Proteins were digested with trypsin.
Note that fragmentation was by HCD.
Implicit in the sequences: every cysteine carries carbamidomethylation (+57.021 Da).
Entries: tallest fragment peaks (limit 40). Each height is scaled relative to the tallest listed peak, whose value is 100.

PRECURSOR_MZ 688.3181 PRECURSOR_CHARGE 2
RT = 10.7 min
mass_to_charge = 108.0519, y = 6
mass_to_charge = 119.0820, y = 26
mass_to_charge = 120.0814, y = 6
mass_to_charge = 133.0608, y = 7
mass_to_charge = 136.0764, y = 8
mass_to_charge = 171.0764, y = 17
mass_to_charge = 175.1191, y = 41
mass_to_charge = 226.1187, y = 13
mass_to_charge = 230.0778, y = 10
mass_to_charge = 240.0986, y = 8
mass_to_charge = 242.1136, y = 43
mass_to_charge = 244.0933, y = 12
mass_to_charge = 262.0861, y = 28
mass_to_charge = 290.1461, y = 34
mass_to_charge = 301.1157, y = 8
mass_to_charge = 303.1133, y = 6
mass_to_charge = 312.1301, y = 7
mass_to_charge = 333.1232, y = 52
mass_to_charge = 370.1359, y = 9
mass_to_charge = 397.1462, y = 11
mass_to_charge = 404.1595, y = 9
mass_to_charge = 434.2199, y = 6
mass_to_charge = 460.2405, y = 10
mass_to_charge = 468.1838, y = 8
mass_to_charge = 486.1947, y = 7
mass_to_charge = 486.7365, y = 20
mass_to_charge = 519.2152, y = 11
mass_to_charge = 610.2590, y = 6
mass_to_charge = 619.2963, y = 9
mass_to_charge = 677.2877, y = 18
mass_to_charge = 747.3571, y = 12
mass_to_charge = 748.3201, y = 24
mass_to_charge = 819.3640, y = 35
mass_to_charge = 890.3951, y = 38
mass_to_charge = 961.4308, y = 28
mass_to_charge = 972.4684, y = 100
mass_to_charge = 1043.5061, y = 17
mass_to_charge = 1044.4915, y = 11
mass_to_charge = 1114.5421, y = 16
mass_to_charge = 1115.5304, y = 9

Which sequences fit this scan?
- TCAAPQQGQMQR - firm, 99%

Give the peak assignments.
y8	972.4684
b3	333.1232
y1	175.1191
b2	262.0861
y8++	486.7365
y9	1043.5061
y10	1114.5421
internal PQ	226.1187
y6	747.3571
y5	619.2963
b4	404.1595
internal CAA	303.1133
y3	434.2199

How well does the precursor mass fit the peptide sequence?
The theoretical m/z is 688.3139, which gives an error of +6.1 ppm.

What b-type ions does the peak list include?
b2, b3 and b4.

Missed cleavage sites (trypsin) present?
It has none.